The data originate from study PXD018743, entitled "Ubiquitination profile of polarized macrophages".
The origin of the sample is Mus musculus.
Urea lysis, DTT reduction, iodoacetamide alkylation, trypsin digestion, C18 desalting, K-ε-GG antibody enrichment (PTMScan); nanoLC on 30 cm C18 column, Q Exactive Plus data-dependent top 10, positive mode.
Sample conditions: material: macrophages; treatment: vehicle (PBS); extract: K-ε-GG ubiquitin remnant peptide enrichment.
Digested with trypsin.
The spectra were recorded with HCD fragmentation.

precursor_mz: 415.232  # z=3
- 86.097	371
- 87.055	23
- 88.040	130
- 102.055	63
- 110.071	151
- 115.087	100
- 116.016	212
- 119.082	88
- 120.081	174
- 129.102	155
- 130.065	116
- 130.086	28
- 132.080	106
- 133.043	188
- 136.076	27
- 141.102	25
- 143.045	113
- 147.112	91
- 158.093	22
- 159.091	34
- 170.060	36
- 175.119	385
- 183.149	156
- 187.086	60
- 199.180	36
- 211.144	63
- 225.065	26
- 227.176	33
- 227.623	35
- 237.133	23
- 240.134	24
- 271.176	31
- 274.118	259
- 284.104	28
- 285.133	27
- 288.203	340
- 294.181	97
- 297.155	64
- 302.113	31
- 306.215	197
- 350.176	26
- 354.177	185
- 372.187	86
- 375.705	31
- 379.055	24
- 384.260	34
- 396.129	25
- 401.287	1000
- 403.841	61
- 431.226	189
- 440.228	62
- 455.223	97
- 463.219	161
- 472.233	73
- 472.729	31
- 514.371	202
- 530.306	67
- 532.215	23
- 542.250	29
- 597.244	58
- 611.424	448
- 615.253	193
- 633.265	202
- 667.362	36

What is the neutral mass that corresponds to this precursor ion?
1242.674 Da, which is the difference m/z − 1.00728 multiplied by 3.

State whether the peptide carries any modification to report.
Reportable modification: yes; a diglycine remnant of ubiquitin on K2 and carbamidomethylation on C4.

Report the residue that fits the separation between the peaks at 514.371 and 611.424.
The observed gap, 97.053, agrees with the residue mass of proline (P), 97.053.

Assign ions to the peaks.
y_1 +R (175.12); y_2 +L (288.20); y_3 +L (401.29); y_4 +L (514.37); y_5 +P (611.42); y_5++ (306.22); b_2 +EK(gg) (372.19); b_4 +TC(cam) (633.27); y_1-NH3 (158.09); y_2-NH3 (271.18); y_3-NH3 (384.26); b_2-H2O (354.18); b_3-H2O (455.22); b_4-H2O (615.25); a_1 (102.06); internal-PL-CO (183.15); internal-LL-CO (199.18); internal-PL (211.14); internal-LL (227.18); L/I immonium (86.10); C(cam) immonium (133.04)

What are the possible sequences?
EK(gg)TC(cam)PLLLR, firm

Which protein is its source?
Histone deacetylase complex subunit SAP18 (Sap18, O55128), residues 23 to 31; it is shared, with other genes numbering 1.

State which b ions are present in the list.
b2 and b4.